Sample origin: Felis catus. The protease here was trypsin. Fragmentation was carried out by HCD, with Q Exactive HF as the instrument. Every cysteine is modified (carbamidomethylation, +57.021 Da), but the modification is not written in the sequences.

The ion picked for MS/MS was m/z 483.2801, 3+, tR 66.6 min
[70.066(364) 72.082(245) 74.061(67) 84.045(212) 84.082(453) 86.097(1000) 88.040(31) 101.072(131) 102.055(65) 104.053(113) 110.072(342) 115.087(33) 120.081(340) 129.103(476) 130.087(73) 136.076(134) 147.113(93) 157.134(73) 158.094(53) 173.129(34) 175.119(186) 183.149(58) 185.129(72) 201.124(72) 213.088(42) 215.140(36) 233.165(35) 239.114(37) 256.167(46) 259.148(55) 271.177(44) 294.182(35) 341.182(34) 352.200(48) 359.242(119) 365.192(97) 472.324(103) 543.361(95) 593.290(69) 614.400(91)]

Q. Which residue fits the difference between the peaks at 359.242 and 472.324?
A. The difference is 113.082, which corresponds to leucine or isoleucine (L/I), residue mass 113.084.

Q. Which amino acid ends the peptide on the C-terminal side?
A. R = arginine.

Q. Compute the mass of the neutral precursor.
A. 1446.818 Da, calculated as (m/z − 1.00728) × 3.

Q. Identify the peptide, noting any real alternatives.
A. INHPMLQAALALR (near certain)

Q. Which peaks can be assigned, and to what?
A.
imm P	70.066
imm Q-NH3	84.045
imm L/I	86.097
imm Q	101.072
imm M	104.053
imm H	110.072
AL-CO internal	157.134
y1-NH3	158.094
y1	175.119
AL internal	185.129
AAL internal	256.167
y2-NH3	271.177
y3	359.242
b3	365.192
y4	472.324
y5	543.361
b5	593.290
y6	614.400